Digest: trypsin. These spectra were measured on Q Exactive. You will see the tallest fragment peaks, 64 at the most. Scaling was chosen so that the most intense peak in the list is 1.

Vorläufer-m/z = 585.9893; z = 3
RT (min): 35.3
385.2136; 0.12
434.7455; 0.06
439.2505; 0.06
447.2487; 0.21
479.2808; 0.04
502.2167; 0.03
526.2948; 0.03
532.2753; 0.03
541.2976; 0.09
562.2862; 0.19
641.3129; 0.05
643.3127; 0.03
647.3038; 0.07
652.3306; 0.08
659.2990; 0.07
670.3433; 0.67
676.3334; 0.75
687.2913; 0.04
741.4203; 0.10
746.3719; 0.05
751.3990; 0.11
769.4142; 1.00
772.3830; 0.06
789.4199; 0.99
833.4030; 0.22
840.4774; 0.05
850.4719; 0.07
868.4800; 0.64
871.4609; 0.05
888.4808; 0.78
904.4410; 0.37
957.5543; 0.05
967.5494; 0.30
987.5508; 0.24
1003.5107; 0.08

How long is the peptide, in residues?
A total of 17 residues.

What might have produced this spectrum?
KDSPLEVVVLNDSGGVK (secure)

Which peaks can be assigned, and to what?
385.2136 = b7^2+ | 434.7455 = b8^2+ | 541.2976 = b5 | 562.2862 = y6 | 652.3306 = b6-H2O | 659.2990 = y7-NH3 | 670.3433 = b6 | 676.3334 = y7 | 741.4203 = a7 | 751.3990 = b7-H2O | 769.4142 = b7 | 772.3830 = y8-NH3 | 789.4199 = y8 | 850.4719 = b8-H2O | 868.4800 = b8 | 871.4609 = y9-NH3 | 888.4808 = y9 | 967.5494 = b9 | 987.5508 = y10